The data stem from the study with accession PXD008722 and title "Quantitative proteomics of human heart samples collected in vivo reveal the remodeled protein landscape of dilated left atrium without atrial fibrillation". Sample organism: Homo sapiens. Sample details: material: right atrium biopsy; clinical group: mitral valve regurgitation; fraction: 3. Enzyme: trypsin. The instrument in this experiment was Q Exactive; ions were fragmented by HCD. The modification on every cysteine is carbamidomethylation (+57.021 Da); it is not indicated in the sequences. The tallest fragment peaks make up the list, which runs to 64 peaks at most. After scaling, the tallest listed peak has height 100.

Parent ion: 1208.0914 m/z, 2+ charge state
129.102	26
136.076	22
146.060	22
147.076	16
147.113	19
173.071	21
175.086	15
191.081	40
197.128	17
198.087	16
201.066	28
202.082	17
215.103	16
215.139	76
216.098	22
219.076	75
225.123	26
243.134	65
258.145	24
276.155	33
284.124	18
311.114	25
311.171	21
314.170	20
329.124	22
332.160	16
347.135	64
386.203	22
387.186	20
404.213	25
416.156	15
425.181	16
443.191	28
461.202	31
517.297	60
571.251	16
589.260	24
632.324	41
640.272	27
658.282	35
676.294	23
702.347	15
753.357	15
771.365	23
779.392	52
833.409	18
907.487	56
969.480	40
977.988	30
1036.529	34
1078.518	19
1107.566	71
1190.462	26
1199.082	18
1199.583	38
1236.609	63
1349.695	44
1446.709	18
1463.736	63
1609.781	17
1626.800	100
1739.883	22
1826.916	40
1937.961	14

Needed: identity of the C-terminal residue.
K, that is, lysine.

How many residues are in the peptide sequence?
The peptide is 19 residues long.

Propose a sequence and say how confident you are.
ELW(+31.99)QSIYNLEAEKFDLQEK (prob. 90%)

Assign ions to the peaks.
y1-H2O 129.10, immonium Y 136.08, y1 147.11, internal-QS-H2O 198.09, a2 215.14, internal-QS 216.10, b2-H2O 225.12, b2 243.13, y2-H2O 258.15, y2 276.16, internal-LEA 314.17, internal-LW(+31.99) 332.16, internal-W(+31.99)Q 347.14, y3-H2O 386.20, y3-NH3 387.19, y3 404.21, b3-H2O 443.19, b3 461.20, y4 517.30, b4-H2O 571.25, b4 589.26, y5 632.32, b5-H2O 658.28, b5 676.29, b6-H2O 771.37, y6 779.39, y7 907.49, y16-NH3(2+) 969.48, y16(2+) 977.99, y8 1036.53, y17-NH3(2+) 1078.52, y9 1107.57, prec-H2O(2+) 1199.08, prec-NH3(2+) 1199.58, y10 1236.61, y11 1349.70, y12-NH3 1446.71, y12 1463.74, y13-NH3 1609.78, y13 1626.80, y14 1739.88, y15 1826.92, y16-NH3 1937.96

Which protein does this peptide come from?
Troponin T, cardiac muscle (TNNT2, P45379), residues 245 to 263.

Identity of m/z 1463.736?
Identity of m/z 1463.736: y12 - the last 12 residues (NLEAEKFDLQEK), charge 1+.